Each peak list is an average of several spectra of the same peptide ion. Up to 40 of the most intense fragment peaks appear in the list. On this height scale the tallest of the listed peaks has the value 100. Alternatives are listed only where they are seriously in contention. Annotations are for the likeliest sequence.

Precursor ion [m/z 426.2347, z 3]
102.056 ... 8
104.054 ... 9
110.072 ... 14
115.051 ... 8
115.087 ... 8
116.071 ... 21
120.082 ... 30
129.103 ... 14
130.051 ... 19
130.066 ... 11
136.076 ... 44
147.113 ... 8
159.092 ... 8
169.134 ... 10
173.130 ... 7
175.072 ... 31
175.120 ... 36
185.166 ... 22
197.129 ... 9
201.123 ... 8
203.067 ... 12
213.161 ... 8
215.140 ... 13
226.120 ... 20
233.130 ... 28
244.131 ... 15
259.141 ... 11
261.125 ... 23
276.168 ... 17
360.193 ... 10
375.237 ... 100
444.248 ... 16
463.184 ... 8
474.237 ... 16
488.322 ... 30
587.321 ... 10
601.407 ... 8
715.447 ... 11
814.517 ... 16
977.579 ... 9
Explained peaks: y1 +R at 175.120, y2 +T at 276.168, y3 +V at 375.237, y4 +I at 488.322, y5 +L at 601.407, y6 +N at 715.447, y7 +V at 814.517, y8 +Y at 977.579, b2 +DS at 203.067, b4 +PY at 463.184, y2-NH3 at 259.141, a2 at 175.072, int(VT-CO) at 173.130, int(IV-CO) at 185.166, int(VT) at 201.123, int(IV) at 213.161, int(PY-CO) at 233.130, int(PY) at 261.125, int(PYV) at 360.193, int(PYVN) at 474.237, int(PYVNL) at 587.321, immonium Y at 136.076
Interpretation: DSPYVNLIVTR (confidence 99%)
Elemental formula: C57H93N15O18
Residues the ladder does not order: D1-S2

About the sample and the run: Taxonomy: Escherichia coli. Fragmented using HCD.